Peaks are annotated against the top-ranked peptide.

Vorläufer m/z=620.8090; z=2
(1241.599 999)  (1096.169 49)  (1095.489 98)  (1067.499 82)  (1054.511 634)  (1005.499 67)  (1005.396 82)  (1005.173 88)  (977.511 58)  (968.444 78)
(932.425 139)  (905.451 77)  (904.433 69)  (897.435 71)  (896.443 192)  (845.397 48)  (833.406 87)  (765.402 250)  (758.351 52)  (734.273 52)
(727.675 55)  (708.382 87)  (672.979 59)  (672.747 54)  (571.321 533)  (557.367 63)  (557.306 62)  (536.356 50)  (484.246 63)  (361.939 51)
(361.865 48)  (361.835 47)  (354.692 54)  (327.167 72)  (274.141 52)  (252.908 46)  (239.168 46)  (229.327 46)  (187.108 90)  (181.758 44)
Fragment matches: y5 571.32; y6 +H 708.38; y6²⁺ 354.69; y7 +G 765.40; y8 +M 896.44; y9²⁺ +A 484.25; y10 +S 1054.51; b2 +SV 187.11; b3 +S 274.14; b4-H2O 327.17
Suggested sequence: SVSAMGHPAVER
Certainty: very strong
Alternatives: none found
Formula: C51H85N17O17S
Calculated mass: 1239.6030 Da
Backbone bonds with an ion: 6 of 11
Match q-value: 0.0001
Protein match: Serine/threonine-protein kinase AKL1 (AKL1, P38080)
Organism: Saccharomyces cerevisiae
Observed mass: 1239.603 Da
Residues the ladder does not order: S1-V2, P8-R12

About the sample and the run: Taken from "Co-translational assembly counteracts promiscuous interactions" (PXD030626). In terms of species, the sample is from Saccharomyces cerevisiae. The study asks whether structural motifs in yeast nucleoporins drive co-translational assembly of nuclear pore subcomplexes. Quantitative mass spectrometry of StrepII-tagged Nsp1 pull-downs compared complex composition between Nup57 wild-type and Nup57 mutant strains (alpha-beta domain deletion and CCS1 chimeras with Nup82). Conditions of this sample: material: affinity pull-down eluate. Proteins were proteolysed with trypsin. The mass spectrometer was Orbitrap Fusion Lumos. Processing: isotope clusters collapsed and converted to charge 1; other peaks left as measured.